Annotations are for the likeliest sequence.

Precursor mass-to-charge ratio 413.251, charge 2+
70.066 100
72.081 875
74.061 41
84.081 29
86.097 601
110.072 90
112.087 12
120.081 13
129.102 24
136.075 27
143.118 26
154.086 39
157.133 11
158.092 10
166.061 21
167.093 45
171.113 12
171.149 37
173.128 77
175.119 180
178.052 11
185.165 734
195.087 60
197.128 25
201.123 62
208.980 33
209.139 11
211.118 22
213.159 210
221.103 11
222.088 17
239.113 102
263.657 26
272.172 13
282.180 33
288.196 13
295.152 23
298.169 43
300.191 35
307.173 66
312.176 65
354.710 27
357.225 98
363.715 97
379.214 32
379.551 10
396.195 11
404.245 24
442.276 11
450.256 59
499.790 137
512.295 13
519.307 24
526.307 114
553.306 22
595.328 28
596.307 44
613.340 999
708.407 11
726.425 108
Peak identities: 613.340 y5, 72.081 immonium V, 185.165 a2, 86.097 immonium L/I, 213.159 b2, 175.119 y1, 526.307 y4, 726.425 y6, 239.113 internal TH, 363.715 y6^2+, 110.072 immonium H, 173.128 internal LS-CO, 307.173 y5^2+, 312.176 y2, 201.123 internal LS, 596.307 y5-NH3, 298.169 y5-H2O^2+, 74.061 immonium T, 300.191 b3, 282.180 b3-H2O, 595.328 y5-H2O, 354.710 y6-H2O^2+, 263.657 y4^2+, 404.245 parent-H2O^2+, 295.152 y2-NH3, 211.118 internal TH-CO, 112.087 immonium R-NH3, 396.195 y3-NH3, 708.407 y6-H2O, 221.103 internal TH-H2O, 158.092 y1-NH3
Suggested sequence: VLSLTHR
Est. probability: 0.99
Mods: none | Molecular formula: C36H64N12O10 | Theoretical neutral mass: 824.4868 Da | Bond coverage: 5 of 6 | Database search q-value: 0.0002 | Taxon: Amycolatopsis mediterranei | Neutral mass: 824.487 Da | Order not shown by the fragments: L4-T5

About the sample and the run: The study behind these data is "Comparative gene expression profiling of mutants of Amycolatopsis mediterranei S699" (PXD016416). Source organism: Amycolatopsis mediterranei S699. Sample details: material: cells. Proteolysis: trypsin. Acquired on Q Exactive.